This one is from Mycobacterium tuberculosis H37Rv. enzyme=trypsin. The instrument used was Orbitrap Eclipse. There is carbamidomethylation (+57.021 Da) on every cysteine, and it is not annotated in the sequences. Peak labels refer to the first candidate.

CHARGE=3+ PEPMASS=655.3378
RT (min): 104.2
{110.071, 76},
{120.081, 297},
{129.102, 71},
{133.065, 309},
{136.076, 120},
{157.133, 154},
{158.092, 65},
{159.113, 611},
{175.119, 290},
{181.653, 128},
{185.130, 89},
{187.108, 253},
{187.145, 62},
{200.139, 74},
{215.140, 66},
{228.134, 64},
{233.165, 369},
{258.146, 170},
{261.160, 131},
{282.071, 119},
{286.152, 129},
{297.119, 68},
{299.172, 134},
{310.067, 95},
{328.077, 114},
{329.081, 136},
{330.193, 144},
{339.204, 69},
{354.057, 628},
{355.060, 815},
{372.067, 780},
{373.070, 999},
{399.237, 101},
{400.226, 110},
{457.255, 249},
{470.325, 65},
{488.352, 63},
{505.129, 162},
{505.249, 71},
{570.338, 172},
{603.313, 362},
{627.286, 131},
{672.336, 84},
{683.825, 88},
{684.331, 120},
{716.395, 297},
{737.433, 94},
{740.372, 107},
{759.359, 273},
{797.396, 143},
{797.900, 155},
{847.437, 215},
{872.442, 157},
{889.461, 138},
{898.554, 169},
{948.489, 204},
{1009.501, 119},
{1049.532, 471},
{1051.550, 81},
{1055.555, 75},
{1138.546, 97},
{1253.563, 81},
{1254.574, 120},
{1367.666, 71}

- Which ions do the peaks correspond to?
  110.071 is Imm-H, 158.092 is y1-NH3, 159.113 is a2, 175.119 is y1, 187.108 is b2, 258.146 is b3, 299.172 is ALN internal, 505.249 is y8++, 627.286 is y10++, 672.336 is y5, 683.825 is y11++, 684.331 is y11++ isotope, 740.372 is y12++, 759.359 is y6, 797.396 is y13++, 797.900 is y13++ isotope, 872.442 is y7, 889.461 is y15++, 1009.501 is y8, 1138.546 is y9, 1253.563 is y10, 1254.574 is y10 isotope

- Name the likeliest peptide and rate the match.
  SVALNLLDEHLSHCVTR
Probability correct: 99%

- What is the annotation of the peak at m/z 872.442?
  m/z 872.442: y7, the last 7 residues (LSHCVTR), charge 1+.

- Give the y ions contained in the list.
  y1, y5, y6, y7, y8, y9, y10, y11, y12, y13 and y15.